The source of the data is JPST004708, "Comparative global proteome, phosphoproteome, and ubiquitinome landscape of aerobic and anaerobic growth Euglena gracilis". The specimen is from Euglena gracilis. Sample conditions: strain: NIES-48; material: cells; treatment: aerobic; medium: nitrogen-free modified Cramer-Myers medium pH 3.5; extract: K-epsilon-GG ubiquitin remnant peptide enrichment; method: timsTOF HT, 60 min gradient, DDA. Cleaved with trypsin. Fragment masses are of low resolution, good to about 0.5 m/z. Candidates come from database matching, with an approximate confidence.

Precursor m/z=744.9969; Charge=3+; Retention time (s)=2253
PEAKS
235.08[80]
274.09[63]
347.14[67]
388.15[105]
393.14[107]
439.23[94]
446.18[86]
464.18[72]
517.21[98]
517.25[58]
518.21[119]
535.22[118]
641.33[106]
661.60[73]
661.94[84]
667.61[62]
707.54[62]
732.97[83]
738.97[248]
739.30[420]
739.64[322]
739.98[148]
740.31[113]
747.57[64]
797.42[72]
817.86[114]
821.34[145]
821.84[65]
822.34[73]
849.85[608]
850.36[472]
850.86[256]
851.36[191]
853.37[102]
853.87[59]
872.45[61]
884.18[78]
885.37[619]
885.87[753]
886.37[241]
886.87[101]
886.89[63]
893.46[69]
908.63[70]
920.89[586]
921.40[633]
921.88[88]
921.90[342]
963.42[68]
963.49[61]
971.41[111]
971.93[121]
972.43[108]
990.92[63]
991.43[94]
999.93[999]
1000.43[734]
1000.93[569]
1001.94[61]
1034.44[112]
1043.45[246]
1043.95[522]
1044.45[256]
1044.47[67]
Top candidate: FSGTAAGYYDNRYWTM[+15.9949]WK
Match confidence: confident, 98%
Modifications: oxidation on M16
Formula: C104H137N25O29S
Precursor mass error: -2.1 ppm
Share of listed intensity explained: 37%
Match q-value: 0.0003
Residues the ladder does not order: Y8-K18
Interpreted peaks: 235.08: b2; 274.09: b3-H2O; 393.14: b4; 446.18: b5-H2O; 464.18: b5; 517.21: b10++ or b6-H2O; 535.22: b6; 739.30: prec-H2O+++; 817.86: b14-H2O++; 821.34: y11++; 849.85: y12++; 885.87: y13++; 921.40: y14++; 971.93: y15++; 990.92: y16-H2O++; 999.93: y16++; 1043.45: y17++